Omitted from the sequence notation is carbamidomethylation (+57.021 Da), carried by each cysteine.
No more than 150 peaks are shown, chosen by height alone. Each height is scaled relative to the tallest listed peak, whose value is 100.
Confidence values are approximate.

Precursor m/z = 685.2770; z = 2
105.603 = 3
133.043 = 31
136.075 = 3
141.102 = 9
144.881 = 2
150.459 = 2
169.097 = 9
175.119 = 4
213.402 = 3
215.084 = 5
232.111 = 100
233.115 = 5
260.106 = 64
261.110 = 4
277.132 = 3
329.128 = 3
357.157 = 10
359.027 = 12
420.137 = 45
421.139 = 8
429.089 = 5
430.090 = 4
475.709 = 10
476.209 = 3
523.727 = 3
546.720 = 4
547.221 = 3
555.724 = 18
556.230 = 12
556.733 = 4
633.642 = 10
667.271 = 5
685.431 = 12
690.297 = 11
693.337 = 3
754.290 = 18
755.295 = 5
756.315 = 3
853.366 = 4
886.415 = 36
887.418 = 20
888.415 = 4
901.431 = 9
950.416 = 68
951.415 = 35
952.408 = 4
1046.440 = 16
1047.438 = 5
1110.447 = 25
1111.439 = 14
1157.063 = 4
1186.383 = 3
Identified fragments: 175.119 = y1 | 667.271 = y5 | 754.290 = y6 | 853.366 = y7 | 950.416 = y8 | 475.709 = y8(2+) | 1110.447 = y9 | 555.724 = y9(2+) | 260.106 = b2 | 420.137 = b3 | 690.297 = y6-CH4SO | 886.415 = y8-CH4SO | 523.727 = y9-CH4SO(2+) | 546.720 = y9-H2O(2+) | 133.043 = a1 | 232.111 = a2 | 357.157 = int. VCP | 233.115 = a2 iso1 | 261.110 = b2 iso1 | 421.139 = b3 iso1 | 476.209 = y8(2+) iso1 | 547.221 = y9-H2O(2+) iso1 | 556.230 = y9(2+) iso1 | 556.733 = y9(2+) iso2 | 755.295 = y6 iso1 | 887.418 = y8-CH4SO iso1 | 888.415 = y8-CH4SO iso2 | 951.415 = y8 iso1
First choice: CVCPVSNAM(ox)CR (99%)
Formula: C51H88N18O18S4; Theoretical neutral mass: 1368.5407 Da; Error: -0.9 ppm; Observed mass: 1368.539 Da

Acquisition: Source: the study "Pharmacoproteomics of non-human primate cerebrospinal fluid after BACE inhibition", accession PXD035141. In terms of species, the sample is from Macaca mulatta. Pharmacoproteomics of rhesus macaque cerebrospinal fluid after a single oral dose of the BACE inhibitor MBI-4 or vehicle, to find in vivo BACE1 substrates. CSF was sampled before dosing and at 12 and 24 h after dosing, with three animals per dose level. Sample conditions: material: cerebrospinal fluid. The proteins had been digested by trypsin. The instrument was Q Exactive, and the fragmentation method was HCD.